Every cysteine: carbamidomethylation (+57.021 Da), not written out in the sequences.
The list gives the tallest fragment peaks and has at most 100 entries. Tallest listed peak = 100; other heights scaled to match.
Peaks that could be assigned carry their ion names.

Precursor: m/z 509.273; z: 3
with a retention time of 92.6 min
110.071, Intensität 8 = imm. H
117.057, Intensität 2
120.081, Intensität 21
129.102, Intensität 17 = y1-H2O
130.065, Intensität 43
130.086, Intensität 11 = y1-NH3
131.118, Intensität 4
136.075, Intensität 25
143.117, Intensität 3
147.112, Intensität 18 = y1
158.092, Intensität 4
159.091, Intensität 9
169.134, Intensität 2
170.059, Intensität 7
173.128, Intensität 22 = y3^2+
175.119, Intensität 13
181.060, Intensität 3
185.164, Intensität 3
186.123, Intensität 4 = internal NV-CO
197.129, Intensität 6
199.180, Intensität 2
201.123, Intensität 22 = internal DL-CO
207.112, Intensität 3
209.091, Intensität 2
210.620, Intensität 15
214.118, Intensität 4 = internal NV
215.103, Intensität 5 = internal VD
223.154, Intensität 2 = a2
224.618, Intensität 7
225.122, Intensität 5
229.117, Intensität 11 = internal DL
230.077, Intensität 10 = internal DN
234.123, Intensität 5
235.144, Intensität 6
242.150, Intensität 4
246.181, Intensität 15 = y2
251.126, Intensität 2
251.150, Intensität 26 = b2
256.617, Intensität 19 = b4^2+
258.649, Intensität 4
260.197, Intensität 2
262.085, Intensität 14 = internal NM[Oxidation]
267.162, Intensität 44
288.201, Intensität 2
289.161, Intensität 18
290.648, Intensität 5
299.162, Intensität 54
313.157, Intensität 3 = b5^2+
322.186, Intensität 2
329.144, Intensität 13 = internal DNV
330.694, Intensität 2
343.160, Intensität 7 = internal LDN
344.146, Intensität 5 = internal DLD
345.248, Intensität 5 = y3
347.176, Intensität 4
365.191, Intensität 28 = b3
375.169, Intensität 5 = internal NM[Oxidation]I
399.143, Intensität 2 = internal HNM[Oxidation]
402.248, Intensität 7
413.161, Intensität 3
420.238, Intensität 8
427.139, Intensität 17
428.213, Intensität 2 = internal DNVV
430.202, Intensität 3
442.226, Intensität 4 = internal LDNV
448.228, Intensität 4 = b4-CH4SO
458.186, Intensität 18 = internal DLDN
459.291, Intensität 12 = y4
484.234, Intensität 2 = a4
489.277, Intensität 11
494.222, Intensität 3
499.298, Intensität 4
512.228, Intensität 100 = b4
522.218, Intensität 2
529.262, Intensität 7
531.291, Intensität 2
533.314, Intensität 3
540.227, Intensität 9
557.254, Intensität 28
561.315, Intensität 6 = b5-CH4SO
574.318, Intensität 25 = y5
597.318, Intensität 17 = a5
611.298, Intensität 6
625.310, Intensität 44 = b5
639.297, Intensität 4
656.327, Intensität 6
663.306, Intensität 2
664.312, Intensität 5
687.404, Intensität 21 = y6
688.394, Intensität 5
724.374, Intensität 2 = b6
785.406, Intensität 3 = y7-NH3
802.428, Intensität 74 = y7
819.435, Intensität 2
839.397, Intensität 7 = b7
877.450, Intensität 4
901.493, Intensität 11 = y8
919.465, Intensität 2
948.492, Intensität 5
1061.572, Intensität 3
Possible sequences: {"LHNM[Oxidation]IVDLDNVVK": "99%"}
Elemental formula: C66H112N18O21S
Monoisotopic mass: 1524.7970 Da
Bond coverage: 11 of 12
Organism: Mus musculus

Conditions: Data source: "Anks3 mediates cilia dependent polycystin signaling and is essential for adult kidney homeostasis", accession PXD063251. Source species: Mus musculus. Recorded for this sample: strain: Pkd1 flox/flox; Pax8rtTA; TetOCre; material: primary kidney cell culture; extract: anti-Anks3 immunoprecipitate, 75 kDa gel band. Digestion of the proteins employed trypsin. The peptides were measured on Q Exactive Plus.